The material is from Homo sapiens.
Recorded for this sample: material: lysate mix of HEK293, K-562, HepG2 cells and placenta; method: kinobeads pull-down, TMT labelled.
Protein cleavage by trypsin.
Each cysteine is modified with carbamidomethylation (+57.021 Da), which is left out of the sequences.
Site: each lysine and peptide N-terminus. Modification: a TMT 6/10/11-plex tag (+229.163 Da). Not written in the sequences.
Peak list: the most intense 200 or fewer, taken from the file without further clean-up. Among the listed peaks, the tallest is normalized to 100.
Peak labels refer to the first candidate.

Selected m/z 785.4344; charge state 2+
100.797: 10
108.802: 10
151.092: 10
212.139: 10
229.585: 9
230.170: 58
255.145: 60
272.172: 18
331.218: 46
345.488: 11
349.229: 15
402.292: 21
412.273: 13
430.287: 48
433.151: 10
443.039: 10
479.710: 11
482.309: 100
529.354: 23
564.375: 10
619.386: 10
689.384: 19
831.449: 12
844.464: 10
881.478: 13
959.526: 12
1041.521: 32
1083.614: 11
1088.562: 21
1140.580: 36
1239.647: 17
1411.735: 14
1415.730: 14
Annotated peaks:
482.309 y4+
255.145 y2-NH3+
230.170 cleaved tag
430.287 b2+
331.218 b1+
1140.580 y11+
1041.521 y10+
529.354 b3+
1088.562 b9+
402.292 a2+
689.384 b4+
272.172 y2+
1239.647 y12+
881.478 y9+
412.273 b2-H2O+
959.526 b8+
831.449 b6+
Ranking:
  TVVCAAGAEPLPR (99%)
Elemental formula: C65[13C]4H117N18[15N]O20S | Precursor error: -0.3 ppm | Intensity explained: 76% | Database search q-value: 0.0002 | Protein: Wee1-like protein kinase (WEE1, P30291) | Neutral mass: 1568.854 Da | Peptide ends: one end was not made by the enzyme | Order not fixed by the main ion series: G7-A8, P10-L11, P12-R13